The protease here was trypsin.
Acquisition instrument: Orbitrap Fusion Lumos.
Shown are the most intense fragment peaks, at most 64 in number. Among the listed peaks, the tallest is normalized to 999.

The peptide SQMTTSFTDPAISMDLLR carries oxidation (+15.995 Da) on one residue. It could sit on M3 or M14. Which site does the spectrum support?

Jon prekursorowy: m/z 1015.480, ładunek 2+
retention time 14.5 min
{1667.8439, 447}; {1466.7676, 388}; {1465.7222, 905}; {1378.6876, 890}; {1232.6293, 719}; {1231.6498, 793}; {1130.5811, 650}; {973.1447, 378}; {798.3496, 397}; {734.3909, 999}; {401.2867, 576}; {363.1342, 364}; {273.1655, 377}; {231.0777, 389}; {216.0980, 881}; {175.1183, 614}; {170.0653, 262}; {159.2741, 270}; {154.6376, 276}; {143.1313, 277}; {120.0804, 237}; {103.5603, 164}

Site = M3; peptide = SQM(+15.99)TTSFTDPAISMDLLR. A modification at M3 accounts for y6 at 734.3909, y12 at 1378.6876 and y13 at 1465.7222, whereas one at M14 does not.

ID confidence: very high, 99%
Assignments: immonium F at 120.0804 | y1 at 175.1183 | b2 at 216.0980 | b3 at 363.1342 | y3 at 401.2867 | y6 at 734.3909 | y10 at 1130.5811 | y11 at 1231.6498 | y12 at 1378.6876 | y13 at 1465.7222 | y15 at 1667.8439